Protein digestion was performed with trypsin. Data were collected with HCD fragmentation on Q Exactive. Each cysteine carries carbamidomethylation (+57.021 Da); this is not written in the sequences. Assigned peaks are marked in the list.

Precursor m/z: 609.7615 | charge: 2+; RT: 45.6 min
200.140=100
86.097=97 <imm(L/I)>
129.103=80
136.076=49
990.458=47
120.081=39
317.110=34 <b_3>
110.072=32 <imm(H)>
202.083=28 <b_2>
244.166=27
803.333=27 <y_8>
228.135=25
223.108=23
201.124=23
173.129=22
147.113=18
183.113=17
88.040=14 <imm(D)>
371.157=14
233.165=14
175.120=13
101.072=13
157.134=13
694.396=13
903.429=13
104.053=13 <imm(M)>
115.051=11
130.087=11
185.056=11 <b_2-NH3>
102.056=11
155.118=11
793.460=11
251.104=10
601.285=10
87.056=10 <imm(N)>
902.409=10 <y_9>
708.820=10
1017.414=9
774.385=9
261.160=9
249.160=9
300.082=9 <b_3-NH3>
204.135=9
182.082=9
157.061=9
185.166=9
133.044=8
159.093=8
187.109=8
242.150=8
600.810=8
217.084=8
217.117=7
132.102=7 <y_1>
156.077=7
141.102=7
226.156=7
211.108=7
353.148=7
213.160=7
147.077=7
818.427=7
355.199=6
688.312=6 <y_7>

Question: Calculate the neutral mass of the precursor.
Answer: Applying (m/z − 1.00728) × 2 yields 1217.508 Da.

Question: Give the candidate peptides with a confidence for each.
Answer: SNDVDSGHSGML, very high

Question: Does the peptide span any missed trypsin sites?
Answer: Missed cleavages: none.

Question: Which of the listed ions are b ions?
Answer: b2 and b3.

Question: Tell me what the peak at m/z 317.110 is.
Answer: What appears at m/z 317.110 is b_3, namely the first 3 residues (SND), charge 1+.

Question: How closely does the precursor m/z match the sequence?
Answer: theoretical_mz=609.7564; error=+8.3 ppm.